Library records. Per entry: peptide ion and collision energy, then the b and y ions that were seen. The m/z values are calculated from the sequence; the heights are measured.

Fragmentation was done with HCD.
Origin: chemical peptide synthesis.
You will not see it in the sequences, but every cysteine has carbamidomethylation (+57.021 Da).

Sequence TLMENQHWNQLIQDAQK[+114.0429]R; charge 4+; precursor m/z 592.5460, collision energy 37
175.1190 0.300 (y_1)
215.1390 0.530 (b_2)
346.1795 0.060 (b_3)
417.2568 0.140 (y_2)
545.3154 0.270 (y_3)
577.7560 0.080 (b_9(2+))
607.3360 0.040 (y_9(2+))
616.3525 0.700 (y_4)
641.7853 0.100 (b_10(2+))
698.3273 0.050 (b_11(2+))
731.3795 0.770 (y_5)
854.3825 0.040 (b_7)
859.4380 1.000 (y_6)
972.5221 0.380 (y_7)
1040.4618 0.060 (b_8)
1085.6062 0.050 (y_8)
1154.5048 0.090 (b_9)
1213.6648 0.040 (y_9)
1282.5634 0.070 (b_10)

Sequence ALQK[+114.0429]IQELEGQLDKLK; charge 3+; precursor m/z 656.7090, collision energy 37
147.1128 0.300 (y_1)
185.1284 0.410 (b_2)
260.1969 0.290 (y_2)
313.1870 0.190 (b_3)
334.7081 0.020 (b_5(2+))
388.2918 0.470 (y_3)
401.2451 0.120 (y_7(2+))
463.2587 0.030 (b_7(2+))
465.7664 0.060 (y_8(2+))
503.3188 0.450 (y_4)
522.3084 0.070 (y_9(2+))
555.3250 0.200 (b_4)
586.8297 0.060 (y_10(2+))
616.4028 0.450 (y_5)
650.8590 0.070 (y_11(2+))
668.4090 0.140 (b_5)
707.4010 0.060 (y_12(2+))
744.4614 0.120 (y_6)
796.4676 0.060 (b_6)
801.4828 1.000 (y_7)
828.4700 0.120 (y_13(2+))
854.9650 0.020 (b_14(2+))
892.4993 0.040 (y_14(2+))
925.5101 0.100 (b_7)
930.5255 0.750 (y_8)
1038.5942 0.020 (b_8)
1043.6095 0.300 (y_9)
1172.6521 0.250 (y_10)
1300.7107 0.160 (y_11)
1413.7948 0.130 (y_12)

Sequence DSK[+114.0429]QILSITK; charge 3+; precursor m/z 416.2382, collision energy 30
147.1128 0.240 (y_1)
203.0663 0.090 (b_2)
248.1605 0.800 (y_2)
281.1840 0.030 (y_5(2+))
287.1350 0.050 (b_4(2+))
343.6770 0.020 (b_5(2+))
361.2445 0.160 (y_3)
445.2041 0.180 (b_3)
448.2766 1.000 (y_4)
561.3607 0.690 (y_5)
573.2627 0.240 (b_4)
674.4447 0.160 (y_6)
686.3468 0.190 (b_5)
802.5033 0.040 (y_7)

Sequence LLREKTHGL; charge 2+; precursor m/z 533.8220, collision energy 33
189.1234 0.050 (y_2)
326.1823 0.210 (y_3)
383.2765 0.040 (b_3)
427.2299 0.050 (y_4)
439.7640 1.000 (b_7(2+))
468.2747 0.340 (b_8(2+))
477.2800 0.460 (y_8(2+))
512.3191 0.050 (b_4)
640.4141 0.110 (b_5)
741.4617 0.090 (b_6)
878.5207 0.060 (b_7)
953.5527 0.040 (y_8)

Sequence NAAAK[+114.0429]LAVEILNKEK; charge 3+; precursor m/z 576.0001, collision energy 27
147.1128 0.060 (y_1)
186.0873 0.260 (b_2)
257.1244 0.110 (b_3)
276.1554 0.020 (y_2)
328.1616 0.020 (b_4)
372.7343 0.060 (y_6(2+))
404.2504 0.030 (y_3)
437.2556 0.030 (y_7(2+))
486.7899 0.050 (y_8(2+))
518.2933 0.100 (y_4)
522.3084 0.050 (y_9(2+))
578.8505 0.070 (y_10(2+))
631.3774 0.150 (y_5)
683.3835 0.020 (b_6)
699.9194 0.160 (y_11(2+))
735.4379 0.340 (y_12(2+))
744.4614 0.130 (y_6)
754.4206 0.060 (b_7)
770.9565 1.000 (y_13(2+))
790.4437 0.030 (b_14(2+))
806.4750 0.220 (y_14(2+))
873.5040 0.160 (y_7)
972.5724 0.080 (y_8)
1043.6095 0.090 (y_9)
1156.6936 0.060 (y_10)

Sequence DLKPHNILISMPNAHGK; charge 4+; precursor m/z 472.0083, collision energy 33
147.1128 0.090 (y_1)
204.1343 0.100 (y_2)
206.6188 0.020 (y_4(2+))
229.1183 0.140 (b_2)
296.1661 0.060 (b_5(2+))
312.1666 0.580 (y_6(2+))
341.1932 0.240 (y_3)
353.1876 0.490 (b_6(2+))
357.2133 0.010 (b_3)
377.6869 0.040 (y_7(2+))
377.8889 0.020 (b_10(3+))
394.2217 0.040 (y_11(3+))
409.7296 0.500 (b_7(2+))
412.2303 0.190 (y_4)
421.2029 0.050 (y_8(2+))
466.2716 0.370 (b_8(2+))
477.7449 0.040 (y_9(2+))
491.9343 0.020 (b_13(3+))
522.8137 0.110 (b_9(2+))
526.2732 0.270 (y_5)
566.3297 0.130 (b_10(2+))
580.3068 0.020 (b_16(3+))
591.3250 0.130 (b_5)
623.3260 1.000 (y_6)
705.3679 0.070 (b_6)
716.3799 0.010 (y_13(2+))
737.3978 0.040 (b_13(2+))
754.3665 0.060 (y_7)
818.4519 0.090 (b_7)
841.3985 0.180 (y_8)
931.5359 0.070 (b_8)
954.4825 0.030 (y_9)
1044.6200 0.010 (b_9)
1131.6521 0.020 (b_10)

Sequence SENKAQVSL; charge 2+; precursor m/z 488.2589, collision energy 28
132.1019 0.330 (y_1)
217.0819 0.340 (b_2)
219.1339 1.000 (y_2)
318.2024 0.070 (y_3)
329.6614 0.150 (b_6(2+))
331.1248 0.040 (b_3)
379.1956 0.090 (b_7(2+))
422.7116 0.150 (b_8(2+))
446.2609 0.020 (y_4)
459.2198 0.070 (b_4)
517.2980 0.020 (y_5)
530.2569 0.100 (b_5)
645.3930 0.060 (y_6)
658.3155 0.560 (b_6)
757.3839 0.580 (b_7)
759.4359 0.380 (y_7)
844.4159 0.160 (b_8)